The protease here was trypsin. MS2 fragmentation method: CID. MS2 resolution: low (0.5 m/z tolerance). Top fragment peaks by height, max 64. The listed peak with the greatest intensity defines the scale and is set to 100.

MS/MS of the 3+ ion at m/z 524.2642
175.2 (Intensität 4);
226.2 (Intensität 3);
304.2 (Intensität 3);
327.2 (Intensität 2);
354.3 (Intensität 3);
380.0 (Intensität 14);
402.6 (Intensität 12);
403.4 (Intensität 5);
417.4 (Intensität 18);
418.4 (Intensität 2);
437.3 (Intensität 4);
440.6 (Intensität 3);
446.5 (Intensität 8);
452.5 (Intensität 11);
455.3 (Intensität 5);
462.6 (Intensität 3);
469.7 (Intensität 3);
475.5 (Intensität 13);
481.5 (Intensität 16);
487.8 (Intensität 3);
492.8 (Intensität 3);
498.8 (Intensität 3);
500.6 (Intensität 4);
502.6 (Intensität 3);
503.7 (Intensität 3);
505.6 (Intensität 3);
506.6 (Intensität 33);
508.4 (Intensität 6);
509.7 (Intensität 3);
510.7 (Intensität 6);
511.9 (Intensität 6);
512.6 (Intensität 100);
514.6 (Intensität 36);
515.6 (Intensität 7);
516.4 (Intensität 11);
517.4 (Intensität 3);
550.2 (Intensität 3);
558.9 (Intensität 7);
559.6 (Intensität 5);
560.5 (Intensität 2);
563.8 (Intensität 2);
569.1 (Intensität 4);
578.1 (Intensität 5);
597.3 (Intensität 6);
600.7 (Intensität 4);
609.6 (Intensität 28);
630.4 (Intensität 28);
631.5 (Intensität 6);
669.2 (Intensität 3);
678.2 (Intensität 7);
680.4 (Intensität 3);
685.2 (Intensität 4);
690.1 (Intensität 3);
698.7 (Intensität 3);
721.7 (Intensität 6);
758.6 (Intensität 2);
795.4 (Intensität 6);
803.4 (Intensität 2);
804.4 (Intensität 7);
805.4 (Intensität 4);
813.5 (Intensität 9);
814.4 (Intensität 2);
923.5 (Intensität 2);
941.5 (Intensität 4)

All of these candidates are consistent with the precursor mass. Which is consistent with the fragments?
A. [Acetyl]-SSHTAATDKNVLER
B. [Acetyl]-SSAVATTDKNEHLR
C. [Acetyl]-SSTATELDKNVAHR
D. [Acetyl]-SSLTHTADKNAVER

Final answer: A, [Acetyl]-SSHTAATDKNVLER.

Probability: 0.99
Identified fragments:
y9-H2O²⁺	514.6
y5	630.4
y11²⁺	609.6
y3	417.4
y13³⁺	481.5
y6²⁺ or b11-H2O³⁺	380.0
y13-H2O³⁺	475.5
y4	516.4
y12³⁺	452.5
b8	813.5
y10²⁺	558.9
y5+i	631.5
b5-H2O	508.4
b6	597.3
b4	455.3
y1	175.2
b9	941.5
b7-H2O	680.4
y8²⁺	487.8
b3	354.3
y4+i	517.4
y2	304.2
y3+i	418.4
y6	758.6
b8+i	814.4